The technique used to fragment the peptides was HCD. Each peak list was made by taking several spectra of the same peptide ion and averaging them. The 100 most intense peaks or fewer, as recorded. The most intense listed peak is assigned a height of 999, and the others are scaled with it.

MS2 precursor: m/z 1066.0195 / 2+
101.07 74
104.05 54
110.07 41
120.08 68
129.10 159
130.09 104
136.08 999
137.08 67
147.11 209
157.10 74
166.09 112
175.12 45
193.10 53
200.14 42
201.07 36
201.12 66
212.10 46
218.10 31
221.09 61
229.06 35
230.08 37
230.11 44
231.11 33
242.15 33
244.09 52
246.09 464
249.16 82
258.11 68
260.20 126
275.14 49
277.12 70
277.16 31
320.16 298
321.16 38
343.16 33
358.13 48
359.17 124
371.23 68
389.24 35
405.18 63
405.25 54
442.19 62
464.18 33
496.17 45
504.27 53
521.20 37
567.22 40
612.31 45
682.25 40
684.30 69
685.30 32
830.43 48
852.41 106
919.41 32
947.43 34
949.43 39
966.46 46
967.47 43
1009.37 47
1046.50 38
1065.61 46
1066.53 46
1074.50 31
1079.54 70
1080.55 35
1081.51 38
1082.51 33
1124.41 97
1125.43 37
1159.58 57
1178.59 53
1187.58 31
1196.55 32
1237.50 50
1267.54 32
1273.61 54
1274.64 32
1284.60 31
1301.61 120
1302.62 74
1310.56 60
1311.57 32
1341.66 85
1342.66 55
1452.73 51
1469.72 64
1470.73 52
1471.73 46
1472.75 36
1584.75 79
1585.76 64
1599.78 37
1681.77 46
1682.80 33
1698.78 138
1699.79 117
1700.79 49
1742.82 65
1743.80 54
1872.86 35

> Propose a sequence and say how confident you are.
VGYINDQYVLNPTQDELK, carrying a sodium ion in place of a proton (+21.982 Da) at an undetermined site (high)

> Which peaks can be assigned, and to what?
y1 = 147.11; y2 = 260.20; y3 = 389.24; y7 = 852.41; y8 = 966.46; y9 = 1079.54; y10 = 1178.59; y11 = 1341.66; y12 = 1469.72; y13 = 1584.75; y14 = 1698.78; b2 = 157.10; b3 = 320.16; b15 = 1742.82; y1-17 = 130.09; y3-18 = 371.23; y8-17 = 949.43; y14-17 = 1681.77; a2 = 129.10; int. GY-28 = 193.10; int. NP = 212.10; int. GY = 221.09; int. ND = 230.08; int. TQ = 230.11; int. DQ = 244.09; int. YI-28 = 249.16; int. YI = 277.16; int. IND = 343.16; int. NDQ = 358.13; int. PTQD[Cation:Na] = 464.18; int. TQD[Cation:Na]E = 496.17; int. NDQY = 521.20; immonium Q = 101.07; immonium Y = 136.08; immonium Y iso1 = 137.08; b3 iso1 = 321.16; y8 iso1 = 967.47; y9 iso1 = 1080.55; y11 iso1 = 1342.66; y12 iso1 = 1470.73; y12 iso2 = 1471.73; y12 iso3 = 1472.75; y13 iso1 = 1585.76; y14-17 iso1 = 1682.80; y14 iso1 = 1699.79; y14 iso2 = 1700.79; b15 iso1 = 1743.80